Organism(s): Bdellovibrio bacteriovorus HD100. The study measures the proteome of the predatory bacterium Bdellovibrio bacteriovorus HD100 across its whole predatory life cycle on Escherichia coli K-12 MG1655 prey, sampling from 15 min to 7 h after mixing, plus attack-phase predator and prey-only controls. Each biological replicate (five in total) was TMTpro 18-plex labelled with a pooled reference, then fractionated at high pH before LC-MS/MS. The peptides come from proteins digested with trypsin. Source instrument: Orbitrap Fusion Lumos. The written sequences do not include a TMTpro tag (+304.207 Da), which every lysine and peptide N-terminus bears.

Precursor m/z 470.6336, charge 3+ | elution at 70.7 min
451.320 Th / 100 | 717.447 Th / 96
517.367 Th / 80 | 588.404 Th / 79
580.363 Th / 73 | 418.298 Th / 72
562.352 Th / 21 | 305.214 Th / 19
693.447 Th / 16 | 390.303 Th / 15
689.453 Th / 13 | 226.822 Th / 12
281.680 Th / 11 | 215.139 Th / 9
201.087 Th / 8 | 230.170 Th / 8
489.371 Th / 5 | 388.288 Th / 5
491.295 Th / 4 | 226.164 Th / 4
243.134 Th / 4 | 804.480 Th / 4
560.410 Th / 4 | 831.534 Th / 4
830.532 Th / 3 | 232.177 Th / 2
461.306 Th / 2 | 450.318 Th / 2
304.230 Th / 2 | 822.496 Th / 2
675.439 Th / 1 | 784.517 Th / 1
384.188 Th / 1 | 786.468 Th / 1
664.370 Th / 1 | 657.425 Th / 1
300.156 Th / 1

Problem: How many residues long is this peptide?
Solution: It contains 7 residues.

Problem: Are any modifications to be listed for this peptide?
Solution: No modifications to list.

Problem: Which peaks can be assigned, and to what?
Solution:
451.320: y1
226.164: y1++
580.363: y2
693.447: y3
822.496: y4
418.298: b1
517.367: b2
588.404: b3
717.447: b4
830.532: b5
562.352: y2-H2O
281.680: y2-H2O++
675.439: y3-H2O
804.480: y4-H2O
390.303: a1
489.371: a2
560.410: a3
689.453: a4
201.087: internal AE
215.139: internal EL-CO
243.134: internal EL
300.156: internal VAE
305.214: tag ion

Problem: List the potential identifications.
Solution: LVAELEK (secure)

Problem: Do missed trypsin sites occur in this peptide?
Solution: Missed cleavages: none.

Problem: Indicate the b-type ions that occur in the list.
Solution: b1, b2, b3, b4 and b5.

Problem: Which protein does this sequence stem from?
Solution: Uncharacterized protein (Bd2212, Q6ML11), residues 603 to 609.

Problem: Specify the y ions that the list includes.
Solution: y1, y2, y3 and y4.